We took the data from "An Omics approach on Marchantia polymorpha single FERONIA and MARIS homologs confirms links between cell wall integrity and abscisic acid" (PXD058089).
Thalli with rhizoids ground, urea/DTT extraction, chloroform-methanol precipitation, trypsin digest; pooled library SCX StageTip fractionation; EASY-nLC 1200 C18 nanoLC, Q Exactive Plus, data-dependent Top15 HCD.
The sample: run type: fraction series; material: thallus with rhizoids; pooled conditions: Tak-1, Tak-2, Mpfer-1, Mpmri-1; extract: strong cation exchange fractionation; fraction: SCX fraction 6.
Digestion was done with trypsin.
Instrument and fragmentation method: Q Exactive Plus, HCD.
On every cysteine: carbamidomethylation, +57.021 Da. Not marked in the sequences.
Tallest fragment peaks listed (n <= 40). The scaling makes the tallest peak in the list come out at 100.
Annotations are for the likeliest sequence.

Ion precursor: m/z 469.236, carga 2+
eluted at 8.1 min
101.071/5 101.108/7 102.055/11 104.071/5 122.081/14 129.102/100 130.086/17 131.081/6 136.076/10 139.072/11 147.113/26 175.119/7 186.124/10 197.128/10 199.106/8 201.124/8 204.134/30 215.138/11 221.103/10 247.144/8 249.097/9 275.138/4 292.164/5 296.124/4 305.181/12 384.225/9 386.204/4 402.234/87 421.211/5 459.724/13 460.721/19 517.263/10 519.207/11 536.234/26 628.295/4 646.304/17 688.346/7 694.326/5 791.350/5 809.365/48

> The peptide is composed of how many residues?
The peptide has 8 residues.

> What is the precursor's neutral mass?
Neutral mass: 936.457 Da; formula: (m/z − 1.00728) × 2.

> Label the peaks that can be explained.
147.113: y(1)
204.134: y(2)
305.181: y(3)
402.234: y(4)
517.263: y(5)
646.304: y(6)
809.365: y(7)
292.164: b(2)
421.211: b(3)
536.234: b(4)
791.350: b(7)
129.102: y(1)-H2O
130.086: y(1)-NH3
186.124: y(2)-H2O
384.225: y(4)-H2O
628.295: y(6)-H2O
275.138: b(2)-NH3
519.207: b(4)-NH3
101.108: a(1)
460.721: p-NH3(2+)
199.106: internal PT
102.055: Imm-E
136.076: Imm-Y

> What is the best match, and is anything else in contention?
KYEDPTGK
Match confidence: near certain, 99%
Alternatives: n/a

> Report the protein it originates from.
Strictosidine synthase conserved region domain-containing protein (AXG93_1593s1400, A0A176WNJ3), residues 322 to 329; number of other genes with the same peptide: 1.

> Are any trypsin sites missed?
The missed-cleavage count is 1, with no cut after K1.

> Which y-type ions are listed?
y1, y2, y3, y4, y5, y6 and y7.

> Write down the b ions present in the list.
b2, b3, b4 and b7.